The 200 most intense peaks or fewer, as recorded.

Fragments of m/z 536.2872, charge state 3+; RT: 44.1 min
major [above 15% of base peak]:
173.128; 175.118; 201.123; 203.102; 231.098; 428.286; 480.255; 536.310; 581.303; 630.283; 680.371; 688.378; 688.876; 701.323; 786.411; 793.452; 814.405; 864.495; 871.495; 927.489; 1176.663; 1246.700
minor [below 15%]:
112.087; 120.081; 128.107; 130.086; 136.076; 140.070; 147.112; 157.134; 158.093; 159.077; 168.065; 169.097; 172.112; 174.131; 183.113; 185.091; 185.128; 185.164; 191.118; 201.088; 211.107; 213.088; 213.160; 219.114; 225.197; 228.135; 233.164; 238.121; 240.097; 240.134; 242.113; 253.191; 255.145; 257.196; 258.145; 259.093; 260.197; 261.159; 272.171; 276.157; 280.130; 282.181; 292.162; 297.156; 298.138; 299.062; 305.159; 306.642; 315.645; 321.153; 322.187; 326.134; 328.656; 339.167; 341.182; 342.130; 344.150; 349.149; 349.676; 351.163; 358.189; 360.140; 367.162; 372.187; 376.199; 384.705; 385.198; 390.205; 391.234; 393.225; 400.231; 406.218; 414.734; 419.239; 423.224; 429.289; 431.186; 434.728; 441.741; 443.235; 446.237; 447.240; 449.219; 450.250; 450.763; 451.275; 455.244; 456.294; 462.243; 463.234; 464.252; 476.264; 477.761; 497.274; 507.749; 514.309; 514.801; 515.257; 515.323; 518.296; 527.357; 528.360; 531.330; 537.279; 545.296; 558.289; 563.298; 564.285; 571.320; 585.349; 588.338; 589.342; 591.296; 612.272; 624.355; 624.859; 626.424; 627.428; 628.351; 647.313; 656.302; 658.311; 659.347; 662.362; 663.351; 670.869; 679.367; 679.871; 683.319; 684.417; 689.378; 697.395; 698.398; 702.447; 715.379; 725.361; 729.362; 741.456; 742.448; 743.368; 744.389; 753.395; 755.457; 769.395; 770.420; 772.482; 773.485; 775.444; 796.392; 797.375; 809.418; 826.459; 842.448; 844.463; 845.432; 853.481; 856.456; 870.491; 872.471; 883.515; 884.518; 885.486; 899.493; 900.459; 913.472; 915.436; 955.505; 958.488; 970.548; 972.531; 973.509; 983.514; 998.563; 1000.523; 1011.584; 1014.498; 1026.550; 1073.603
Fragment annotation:
  112.087 R-NH3 immonium
  120.081 F immonium
  157.134 int. IA-CO
  158.093 y1-NH3
  159.077 int. SA
  175.118 y1
  185.128 int. IA
  185.164 int. IV-CO
  191.118 int. AF-CO
  213.160 int. IV
  219.114 int. AF
  305.159 y2-NH3
  306.642 b5-H2O^2+
  315.645 b5^2+
  322.187 y2
  372.187 b6^2+
  376.199 y3-NH3
  393.225 y3
  400.231 b3
  455.244 b8-H2O^2+
  462.243 y4-H2O
  463.234 y4-NH3
  464.252 b8^2+
  480.255 y4
  515.257 b4
  563.298 y5-H2O
  581.303 y5
  612.272 b5-H2O
  630.283 b5
  662.362 y6-H2O
  663.351 y6-NH3
  680.371 y6
  725.361 b6-H2O
  743.368 b6
  775.444 y7-H2O
  786.411 a7
  793.452 y7
  796.392 b7-H2O
  797.375 b7-NH3
  814.405 b7
  864.495 y8
  899.493 a8
  927.489 b8
  998.563 a9
  1026.550 b9
Likeliest peptide: RKDDDIAIVTSAFR, probability 90%
Chemical formula: C69H115N21O23
Explained intensity: 46%
Cleavages seen: 11 of 13
From protein: xanthine dehydrogenase (SMACR_04084, A0A8S8ZLZ7)
Residues: 461-474
Taxon: Sordaria macrospora
Observed mass: 1605.840 Da
Likely co-fragmented peptide: TVEDVVPALK/2 at m/z 535.81, with y1 147.112, b2 201.123, y2 260.197, y4 428.286, y5 527.357, y6 626.424, y8 870.491

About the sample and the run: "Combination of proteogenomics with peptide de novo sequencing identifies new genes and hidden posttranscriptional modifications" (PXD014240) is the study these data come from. Derived from Sordaria macrospora. The sample: strain: R19027 (wild type); genotype: wild type; genome: PRJNA391581; material: mycelium; time: 7 days; medium: BMM liquid medium; method: trypsin digestion, pH 8. Digested with trypsin.